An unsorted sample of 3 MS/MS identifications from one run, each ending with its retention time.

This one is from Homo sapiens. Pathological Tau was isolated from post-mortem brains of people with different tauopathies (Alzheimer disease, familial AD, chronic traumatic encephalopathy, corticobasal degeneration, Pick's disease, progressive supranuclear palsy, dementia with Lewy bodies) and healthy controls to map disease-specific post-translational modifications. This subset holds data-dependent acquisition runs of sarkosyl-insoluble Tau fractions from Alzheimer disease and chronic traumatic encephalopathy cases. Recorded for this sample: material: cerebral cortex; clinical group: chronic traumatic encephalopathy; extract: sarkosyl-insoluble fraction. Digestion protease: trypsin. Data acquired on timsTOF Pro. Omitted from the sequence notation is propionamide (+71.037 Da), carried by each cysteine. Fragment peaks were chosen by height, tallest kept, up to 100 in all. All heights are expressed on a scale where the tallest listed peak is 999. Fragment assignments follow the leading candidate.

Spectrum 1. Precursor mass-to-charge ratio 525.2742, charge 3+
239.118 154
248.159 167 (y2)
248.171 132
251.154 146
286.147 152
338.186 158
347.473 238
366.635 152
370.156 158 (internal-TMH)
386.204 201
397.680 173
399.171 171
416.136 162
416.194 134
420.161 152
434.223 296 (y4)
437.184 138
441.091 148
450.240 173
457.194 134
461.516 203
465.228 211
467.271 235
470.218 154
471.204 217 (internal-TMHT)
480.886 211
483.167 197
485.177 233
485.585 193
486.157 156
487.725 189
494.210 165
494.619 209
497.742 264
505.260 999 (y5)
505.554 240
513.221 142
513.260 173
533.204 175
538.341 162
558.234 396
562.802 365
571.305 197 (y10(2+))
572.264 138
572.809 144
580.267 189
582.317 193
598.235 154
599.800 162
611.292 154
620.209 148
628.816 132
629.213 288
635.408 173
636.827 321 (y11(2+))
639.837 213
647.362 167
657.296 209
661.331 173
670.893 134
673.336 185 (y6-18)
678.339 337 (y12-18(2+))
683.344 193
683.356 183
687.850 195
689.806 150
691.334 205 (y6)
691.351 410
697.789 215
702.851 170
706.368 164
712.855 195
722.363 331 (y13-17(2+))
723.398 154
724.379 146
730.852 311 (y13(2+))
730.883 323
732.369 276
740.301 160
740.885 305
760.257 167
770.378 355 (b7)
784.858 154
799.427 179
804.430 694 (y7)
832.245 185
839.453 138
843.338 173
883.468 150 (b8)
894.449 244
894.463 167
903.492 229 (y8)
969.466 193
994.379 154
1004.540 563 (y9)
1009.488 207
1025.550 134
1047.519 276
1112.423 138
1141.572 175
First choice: LSTMHTVLWAGETK (near certain)
Retention time: 48.7 min

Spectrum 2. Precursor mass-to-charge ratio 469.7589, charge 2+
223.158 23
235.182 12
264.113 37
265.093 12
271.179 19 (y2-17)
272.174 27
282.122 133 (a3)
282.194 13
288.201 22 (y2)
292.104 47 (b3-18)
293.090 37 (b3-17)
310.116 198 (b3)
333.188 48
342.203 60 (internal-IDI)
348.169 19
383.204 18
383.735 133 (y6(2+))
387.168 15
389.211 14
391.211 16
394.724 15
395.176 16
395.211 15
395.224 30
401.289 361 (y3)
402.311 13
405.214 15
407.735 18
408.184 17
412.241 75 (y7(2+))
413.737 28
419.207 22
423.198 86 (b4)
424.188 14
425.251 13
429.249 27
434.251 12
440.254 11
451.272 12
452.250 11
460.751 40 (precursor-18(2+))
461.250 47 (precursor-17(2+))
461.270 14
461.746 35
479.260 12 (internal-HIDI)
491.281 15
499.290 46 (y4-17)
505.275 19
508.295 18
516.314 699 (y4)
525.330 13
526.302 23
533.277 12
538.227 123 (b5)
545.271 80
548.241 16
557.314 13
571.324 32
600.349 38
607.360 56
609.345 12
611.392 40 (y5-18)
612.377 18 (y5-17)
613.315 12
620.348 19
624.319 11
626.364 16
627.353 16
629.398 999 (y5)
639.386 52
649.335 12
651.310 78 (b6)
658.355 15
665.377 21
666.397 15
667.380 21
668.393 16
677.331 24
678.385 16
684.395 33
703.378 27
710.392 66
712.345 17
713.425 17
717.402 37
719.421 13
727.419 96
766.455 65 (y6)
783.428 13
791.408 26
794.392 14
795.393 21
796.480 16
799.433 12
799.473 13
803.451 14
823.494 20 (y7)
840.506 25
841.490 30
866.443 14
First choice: N[Deamidated]GHIDIIR (near certain)
Retention time: 31.3 min

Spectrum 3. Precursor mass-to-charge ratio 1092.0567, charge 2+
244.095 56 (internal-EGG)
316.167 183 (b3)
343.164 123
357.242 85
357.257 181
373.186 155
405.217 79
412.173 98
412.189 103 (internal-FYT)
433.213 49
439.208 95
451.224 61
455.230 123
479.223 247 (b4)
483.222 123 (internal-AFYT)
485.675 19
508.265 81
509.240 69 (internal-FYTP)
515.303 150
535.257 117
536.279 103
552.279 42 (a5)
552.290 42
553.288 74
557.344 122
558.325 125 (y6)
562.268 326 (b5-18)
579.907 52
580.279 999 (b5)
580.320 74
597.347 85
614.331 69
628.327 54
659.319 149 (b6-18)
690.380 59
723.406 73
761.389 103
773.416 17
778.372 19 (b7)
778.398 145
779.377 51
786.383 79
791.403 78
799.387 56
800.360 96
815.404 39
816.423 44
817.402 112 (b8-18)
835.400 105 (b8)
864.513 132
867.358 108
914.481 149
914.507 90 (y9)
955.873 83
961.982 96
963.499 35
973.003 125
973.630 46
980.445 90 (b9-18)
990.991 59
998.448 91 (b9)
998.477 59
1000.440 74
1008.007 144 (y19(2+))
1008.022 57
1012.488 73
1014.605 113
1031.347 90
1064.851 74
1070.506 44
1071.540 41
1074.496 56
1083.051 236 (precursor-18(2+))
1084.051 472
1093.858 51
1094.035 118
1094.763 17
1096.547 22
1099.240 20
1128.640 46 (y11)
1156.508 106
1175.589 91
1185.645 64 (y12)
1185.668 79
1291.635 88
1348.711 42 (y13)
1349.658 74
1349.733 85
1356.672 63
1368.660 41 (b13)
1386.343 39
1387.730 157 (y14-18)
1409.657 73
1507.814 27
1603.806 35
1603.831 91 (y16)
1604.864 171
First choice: PAFYTPTGYGTLVQEGGSPIK (near certain)
Retention time: 80.8 min